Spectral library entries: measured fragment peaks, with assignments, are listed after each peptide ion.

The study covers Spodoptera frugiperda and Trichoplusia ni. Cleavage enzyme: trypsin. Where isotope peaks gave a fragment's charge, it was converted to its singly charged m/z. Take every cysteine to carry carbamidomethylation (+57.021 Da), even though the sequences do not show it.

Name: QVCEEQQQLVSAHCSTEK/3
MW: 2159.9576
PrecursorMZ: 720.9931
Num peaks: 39
123.012 4
133.043 20 immonium C(cam)
147.113 5 y1
182.129 7
183.113 32
185.340 5
198.680 5
200.139 40 a2
203.014 5
204.428 6
216.078 4
228.134 11 b2
240.097 11
244.166 21
257.125 6 internal-QQ
290.081 9 internal-CE
296.137 6 internal-SAH
368.159 7
371.139 18 b3-NH3
419.123 9 internal-CEE
460.262 8
509.737 9 y9++
624.269 21 y5
628.236 7 b5-H2O
674.899 5
677.826 6
715.007 6
733.307 7
749.860 8 y13-NH3++
761.323 27 y6
805.869 6
823.392 7
832.364 21 y7
919.393 100 y8
1012.419 17 b8-H2O
1018.464 63 y9
1020.466 8
1131.543 49 y10
1259.624 7 y11
Confidence in the match: very strong, 99%

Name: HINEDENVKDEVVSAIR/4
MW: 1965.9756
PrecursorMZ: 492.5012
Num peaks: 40
129.102 9
130.086 3
147.112 7
175.120 8 y1
178.213 5
223.155 8 a2
226.118 5
246.180 6
251.150 10 b2
271.176 5 y2-NH3
288.204 8 y2
359.238 15 y3
373.170 5 internal-KDE
428.267 7 y4-H2O
446.272 100 y4
472.240 7 internal-VKDE
494.239 4 b4
545.341 32 y5
590.292 3
598.393 10
609.268 5 b5
625.328 8
651.274 29
687.446 5
712.444 4
738.295 2 b6
738.418 7
758.477 3
764.358 3
852.347 18 b7
923.422 4 a8
951.417 38 b8
966.566 16
968.442 10
983.595 61
1073.433 5
1194.543 15 b10
1323.582 37 b11
1394.655 10 a12
1422.645 7 b12
Confidence in the match: very strong, 99%